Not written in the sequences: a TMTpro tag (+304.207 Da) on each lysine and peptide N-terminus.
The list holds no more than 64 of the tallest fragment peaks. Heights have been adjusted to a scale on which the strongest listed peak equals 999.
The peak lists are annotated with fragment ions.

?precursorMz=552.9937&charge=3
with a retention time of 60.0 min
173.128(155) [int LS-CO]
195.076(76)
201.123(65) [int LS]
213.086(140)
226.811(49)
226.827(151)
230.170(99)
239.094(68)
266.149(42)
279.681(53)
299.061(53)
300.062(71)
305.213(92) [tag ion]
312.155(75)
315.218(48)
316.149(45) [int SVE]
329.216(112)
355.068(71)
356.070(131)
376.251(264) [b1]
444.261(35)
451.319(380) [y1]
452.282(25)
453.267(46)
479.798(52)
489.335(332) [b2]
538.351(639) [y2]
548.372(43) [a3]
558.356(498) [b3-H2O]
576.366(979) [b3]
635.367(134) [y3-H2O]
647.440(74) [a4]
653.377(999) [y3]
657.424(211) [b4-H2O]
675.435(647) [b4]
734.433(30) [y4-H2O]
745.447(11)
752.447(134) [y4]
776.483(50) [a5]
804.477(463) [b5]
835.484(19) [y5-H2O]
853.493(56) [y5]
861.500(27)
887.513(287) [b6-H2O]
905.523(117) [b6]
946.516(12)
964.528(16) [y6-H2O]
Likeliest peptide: ALSVETVDSK
Confidence: 99%
Mods: only the fixed ones; Mass error: +0.1 ppm; Matched intensity: 82%; Bond coverage: 9 of 9; Order not fixed by the main ion series: none

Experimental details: Enzyme used for proteolysis: trypsin. What were the spectra measured on? Orbitrap Fusion Lumos.